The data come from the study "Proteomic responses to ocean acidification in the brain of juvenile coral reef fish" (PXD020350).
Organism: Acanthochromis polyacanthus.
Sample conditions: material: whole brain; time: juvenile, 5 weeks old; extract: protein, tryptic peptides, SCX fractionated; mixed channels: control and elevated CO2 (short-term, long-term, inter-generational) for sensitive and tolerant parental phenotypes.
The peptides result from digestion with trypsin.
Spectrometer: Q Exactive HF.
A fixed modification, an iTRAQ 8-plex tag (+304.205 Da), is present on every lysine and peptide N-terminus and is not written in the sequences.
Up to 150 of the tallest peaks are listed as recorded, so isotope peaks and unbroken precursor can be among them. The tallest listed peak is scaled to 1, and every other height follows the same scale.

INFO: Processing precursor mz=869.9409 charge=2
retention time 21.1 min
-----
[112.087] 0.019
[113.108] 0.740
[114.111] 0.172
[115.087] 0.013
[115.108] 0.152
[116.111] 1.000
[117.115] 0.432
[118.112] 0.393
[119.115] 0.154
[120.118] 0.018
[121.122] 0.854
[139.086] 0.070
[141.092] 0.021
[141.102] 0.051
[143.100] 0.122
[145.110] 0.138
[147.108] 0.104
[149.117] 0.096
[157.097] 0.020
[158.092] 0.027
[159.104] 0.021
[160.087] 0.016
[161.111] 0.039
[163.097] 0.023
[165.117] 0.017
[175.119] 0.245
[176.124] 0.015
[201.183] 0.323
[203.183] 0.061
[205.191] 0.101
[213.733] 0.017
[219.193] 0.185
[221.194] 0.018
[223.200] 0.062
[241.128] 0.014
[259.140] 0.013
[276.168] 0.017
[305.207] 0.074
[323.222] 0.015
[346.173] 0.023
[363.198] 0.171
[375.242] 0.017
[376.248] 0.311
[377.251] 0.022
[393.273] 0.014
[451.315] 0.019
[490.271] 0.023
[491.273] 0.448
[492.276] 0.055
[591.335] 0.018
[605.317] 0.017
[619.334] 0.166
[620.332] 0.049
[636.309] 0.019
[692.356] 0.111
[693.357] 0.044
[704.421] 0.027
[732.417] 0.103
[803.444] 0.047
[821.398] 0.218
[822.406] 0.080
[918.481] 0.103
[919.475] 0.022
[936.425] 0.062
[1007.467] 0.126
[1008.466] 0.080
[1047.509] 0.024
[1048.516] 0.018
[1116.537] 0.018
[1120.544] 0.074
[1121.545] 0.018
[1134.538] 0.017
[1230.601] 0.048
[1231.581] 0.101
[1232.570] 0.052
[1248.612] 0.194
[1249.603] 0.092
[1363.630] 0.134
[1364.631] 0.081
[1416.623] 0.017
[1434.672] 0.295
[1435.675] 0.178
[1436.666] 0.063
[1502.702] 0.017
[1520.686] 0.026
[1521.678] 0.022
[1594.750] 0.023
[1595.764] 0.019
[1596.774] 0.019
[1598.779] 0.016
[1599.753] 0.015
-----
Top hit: ADQIADESLESTR (uncertain, 50%); alternatively ADQLADESLESTR (uncertain, 50%)
The I/L forms fit the peaks equally well.
Ion assignments for the leading candidate: [(175.119, "y1"), (276.168, "y2"), (363.198, "y3"), (605.317, "y5"), (692.356, "y6"), (821.398, "y7"), (936.425, "y8"), (1007.467, "y9"), (1120.544, "y10"), (1248.612, "y11"), (1363.630, "y12"), (376.248, "b1"), (491.273, "b2"), (619.334, "b3"), (732.417, "b4"), (803.444, "b5"), (918.481, "b6"), (1047.509, "b7"), (1134.538, "b8"), (158.092, "y1-NH3"), (259.140, "y2-NH3"), (346.173, "y3-NH3"), (1231.581, "y11-NH3"), (1116.537, "b8-H2O"), (1230.601, "b9-NH3"), (591.335, "a3"), (704.421, "a4"), (112.087, "immonium R-NH3"), (113.108, "reporter"), (114.111, "reporter"), (115.108, "reporter"), (116.111, "reporter"), (117.115, "reporter"), (118.112, "reporter"), (119.115, "reporter"), (120.118, "reporter"), (121.122, "reporter"), (176.124, "y1+i"), (377.251, "b1+i"), (492.276, "b2+i"), (620.332, "b3+i"), (693.357, "y6+i"), (822.406, "y7+i"), (1008.466, "y9+i"), (1048.516, "b7+i"), (1121.545, "y10+i"), (1364.631, "y12+i")]